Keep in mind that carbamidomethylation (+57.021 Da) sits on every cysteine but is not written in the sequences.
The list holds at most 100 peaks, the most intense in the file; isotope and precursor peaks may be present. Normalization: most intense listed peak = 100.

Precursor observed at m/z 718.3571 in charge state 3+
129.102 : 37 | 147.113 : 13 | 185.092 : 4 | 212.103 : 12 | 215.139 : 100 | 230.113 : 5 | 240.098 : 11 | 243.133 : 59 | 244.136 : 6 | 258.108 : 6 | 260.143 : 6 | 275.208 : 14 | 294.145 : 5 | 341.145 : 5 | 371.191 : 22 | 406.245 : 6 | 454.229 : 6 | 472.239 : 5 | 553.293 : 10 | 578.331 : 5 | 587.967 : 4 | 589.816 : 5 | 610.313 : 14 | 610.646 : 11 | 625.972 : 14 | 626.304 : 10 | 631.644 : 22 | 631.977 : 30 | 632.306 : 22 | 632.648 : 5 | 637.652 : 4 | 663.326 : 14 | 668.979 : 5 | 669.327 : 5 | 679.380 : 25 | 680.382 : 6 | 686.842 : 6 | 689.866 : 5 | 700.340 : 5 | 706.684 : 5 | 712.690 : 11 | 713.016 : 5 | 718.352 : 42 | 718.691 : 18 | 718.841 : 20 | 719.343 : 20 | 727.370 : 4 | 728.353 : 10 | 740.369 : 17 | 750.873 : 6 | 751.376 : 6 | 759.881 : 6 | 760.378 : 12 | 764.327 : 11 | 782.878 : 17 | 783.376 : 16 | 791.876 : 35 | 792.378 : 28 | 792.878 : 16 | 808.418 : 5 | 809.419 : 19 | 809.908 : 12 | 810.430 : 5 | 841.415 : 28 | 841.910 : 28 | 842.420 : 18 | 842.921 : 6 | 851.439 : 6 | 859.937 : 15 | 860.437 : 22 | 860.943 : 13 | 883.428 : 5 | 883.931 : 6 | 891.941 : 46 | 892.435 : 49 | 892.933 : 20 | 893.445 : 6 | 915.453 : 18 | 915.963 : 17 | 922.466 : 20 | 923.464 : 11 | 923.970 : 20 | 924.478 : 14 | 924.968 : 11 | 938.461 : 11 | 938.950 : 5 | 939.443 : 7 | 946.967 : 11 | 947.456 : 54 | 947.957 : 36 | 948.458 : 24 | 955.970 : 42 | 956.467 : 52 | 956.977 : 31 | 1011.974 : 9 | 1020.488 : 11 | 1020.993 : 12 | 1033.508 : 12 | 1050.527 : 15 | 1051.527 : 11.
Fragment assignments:
147.11 → y1
275.21 → y2
406.25 → y3
578.33 → y5
679.38 → y6
808.42 → y7
922.47 → y8
1050.53 → y9
589.82 → y10 2+
663.33 → y11 2+
727.37 → y12 2+
791.88 → y13 2+
841.42 → y14 2+
891.94 → y15 2+
955.97 → y16 2+
637.65 → y16 3+
1020.49 → y17 2+
243.13 → b2
371.19 → b3
472.24 → b4
700.34 → b6
129.10 → y1-H2O
1033.51 → y9-NH3
759.88 → y13-CH4SO 2+
782.88 → y13-H2O 2+
809.42 → y14-CH4SO 2+
859.94 → y15-CH4SO 2+
883.43 → y15-NH3 2+
923.97 → y16-CH4SO 2+
946.97 → y16-H2O 2+
947.46 → y16-NH3 2+
1011.97 → y17-NH3 2+
454.23 → b4-H2O
553.29 → b5-H2O
215.14 → a2
712.69 → precursor-NH3 3+
718.35 → precursor 3+
212.10 → QT-H2O internal
230.11 → QT internal
240.10 → EQ-H2O internal
258.11 → EQ internal
260.14 → MK internal
244.14 → b2 isotope
680.38 → y6 isotope
718.69 → precursor 3+ isotope
760.38 → y13-CH4SO 2+ isotope
783.38 → y13-H2O 2+ isotope
792.38 → y13 2+ isotope
792.88 → y13 2+ 2nd isotope
841.91 → y14 2+ isotope
860.44 → y15-CH4SO 2+ isotope
860.94 → y15-CH4SO 2+ 2nd isotope
883.93 → y15-NH3 2+ isotope
892.44 → y15 2+ isotope
892.93 → y15 2+ 2nd isotope
923.46 → y8 isotope
924.48 → y16-CH4SO 2+ isotope
947.96 → y16-NH3 2+ isotope
948.46 → y16-NH3 2+ 2nd isotope
956.47 → y16 2+ isotope
956.98 → y16 2+ 2nd isotope
1020.99 → y17 2+ isotope
1051.53 → y9 isotope
Likeliest peptide: LEQTVEQM(ox)KQNETTAMKK 99%
Mods: oxidation on M8
Theoretical neutral mass: 2152.0504 Da
Error: -0.4 ppm
Organism: Homo sapiens
Observed mass: 2152.049 Da
Order not shown by the fragments: T14-A15

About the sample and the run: The sample is from Homo sapiens. Proteins were proteolysed with trypsin. Note that fragmentation was by HCD.